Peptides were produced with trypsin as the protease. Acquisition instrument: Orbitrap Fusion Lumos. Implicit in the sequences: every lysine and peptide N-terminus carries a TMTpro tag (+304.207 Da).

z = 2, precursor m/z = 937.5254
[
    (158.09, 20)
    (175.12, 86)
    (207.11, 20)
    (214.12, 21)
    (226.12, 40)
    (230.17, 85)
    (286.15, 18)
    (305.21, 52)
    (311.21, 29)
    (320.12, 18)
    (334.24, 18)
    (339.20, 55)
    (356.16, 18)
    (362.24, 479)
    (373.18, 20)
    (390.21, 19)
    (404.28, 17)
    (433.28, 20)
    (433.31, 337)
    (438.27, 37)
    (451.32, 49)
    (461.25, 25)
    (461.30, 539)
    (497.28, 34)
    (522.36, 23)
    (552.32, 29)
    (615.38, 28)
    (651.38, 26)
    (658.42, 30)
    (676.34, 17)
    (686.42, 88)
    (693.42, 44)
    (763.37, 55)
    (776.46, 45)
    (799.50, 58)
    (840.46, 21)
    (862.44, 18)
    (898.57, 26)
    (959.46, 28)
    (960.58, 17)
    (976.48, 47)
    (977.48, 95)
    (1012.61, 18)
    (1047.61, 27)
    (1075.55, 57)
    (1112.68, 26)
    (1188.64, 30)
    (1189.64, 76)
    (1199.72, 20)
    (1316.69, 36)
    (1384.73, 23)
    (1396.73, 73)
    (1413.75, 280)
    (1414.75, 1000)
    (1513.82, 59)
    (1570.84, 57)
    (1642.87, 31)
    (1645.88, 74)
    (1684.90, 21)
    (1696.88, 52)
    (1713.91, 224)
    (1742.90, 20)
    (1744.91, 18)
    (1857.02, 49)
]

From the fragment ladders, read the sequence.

The neutral mass of the precursor (m/z 937.5254, 2+) is 1873.036 Da.

From a start of water plus a proton (19.018), the y ions read from the C-terminal end:
y1 175.12: +156.10 = R
y3 390.21: +215.09 = a gap that fits N + T, or Q + S (order open)
y4 461.25: +71.04 = A
y6 676.34: +215.09 = a gap that fits N + T, or Q + S (order open)
y7 763.37: +87.03 = S
y8 862.44: +99.07 = V
y9 976.48: +114.04 = N
y10 1075.55: +99.07 = V
y11 1188.64: +113.09 = L/I
y? 1316.69: +128.05 = a gap that fits Q, or A + G (order open)
y? 1413.75: +97.06 = P
Final y -> MH+: 460.29 = a gap that fits R, or G + V, after taking off the terminal +304.21 (order open)

b-ion series, N-terminus onward, starting at 1.007 (a proton):
b1 362.24: +361.23 = G with the terminal +304.21
b2 461.30: +99.06 = V
b4 615.38: +154.08 = a gap that fits G + P (order open)
b5 686.42: +71.04 = A
b6 799.50: +113.08 = L/I
b7 898.57: +99.07 = V
b8 1012.61: +114.04 = N

Between the cleavages of b 615.38 and y 1316.69, by the precursor mass: 57.02 = G

From these steps alone: GVPGALVNVS<215.09>A<215.09>R. Any L could be I.

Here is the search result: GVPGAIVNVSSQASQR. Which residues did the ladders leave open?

- SQ: calculated 215.091, observed 215.09
- SQ: calculated 215.091, observed 215.09
The peptide's calculated mass is 1873.034 Da.

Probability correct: 0.99
Matched peaks:
158.09 → y1-NH3
175.12 → y1
214.12 → internal-VN
226.12 → internal-PGA
286.15 → y2-NH3
305.21 → tag ion
334.24 → a1
339.20 → internal-PGAI
362.24 → b1
373.18 → y3-NH3
390.21 → y3
433.31 → a2
438.27 → internal-PGAIV
461.25 → y4
461.30 → b2
552.32 → internal-PGAIVN
615.38 → b4
658.42 → a5
676.34 → y6
686.42 → b5
763.37 → y7
799.50 → b6
862.44 → y8
898.57 → b7
959.46 → y9-NH3
976.48 → y9
1012.61 → b8
1075.55 → y10
1188.64 → y11
1316.69 → y13
1396.73 → y14-NH3
1413.75 → y14